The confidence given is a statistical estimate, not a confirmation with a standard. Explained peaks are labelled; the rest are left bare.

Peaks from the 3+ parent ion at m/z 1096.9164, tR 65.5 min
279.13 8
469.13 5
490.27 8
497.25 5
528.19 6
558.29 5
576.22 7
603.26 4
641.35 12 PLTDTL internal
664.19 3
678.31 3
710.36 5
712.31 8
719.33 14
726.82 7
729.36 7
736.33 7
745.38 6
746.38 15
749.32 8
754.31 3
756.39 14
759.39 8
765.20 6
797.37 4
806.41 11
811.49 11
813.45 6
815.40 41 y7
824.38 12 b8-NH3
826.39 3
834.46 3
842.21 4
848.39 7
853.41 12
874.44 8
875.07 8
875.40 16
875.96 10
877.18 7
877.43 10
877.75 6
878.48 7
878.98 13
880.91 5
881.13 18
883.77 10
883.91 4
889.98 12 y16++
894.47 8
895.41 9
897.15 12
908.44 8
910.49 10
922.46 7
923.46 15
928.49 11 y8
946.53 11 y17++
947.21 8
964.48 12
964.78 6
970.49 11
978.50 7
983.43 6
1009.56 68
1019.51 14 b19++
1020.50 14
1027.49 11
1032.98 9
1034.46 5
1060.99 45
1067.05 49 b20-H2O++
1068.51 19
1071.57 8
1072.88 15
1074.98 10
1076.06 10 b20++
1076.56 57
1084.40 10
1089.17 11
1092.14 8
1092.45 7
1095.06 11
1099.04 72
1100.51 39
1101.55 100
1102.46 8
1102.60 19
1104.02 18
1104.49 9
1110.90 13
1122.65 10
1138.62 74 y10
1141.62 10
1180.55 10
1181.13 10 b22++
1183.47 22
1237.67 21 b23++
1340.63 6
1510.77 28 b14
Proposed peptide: TLNPSQAEKEEGIIPLTDTLPIIPQAYVTH (prob. 30%)

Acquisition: The sample under study is from Arabidopsis thaliana. Conditions of this sample: extract: IgG bead affinity purification, in-gel tryptic digest. Protease: trypsin. Mass spectrometer: maXis.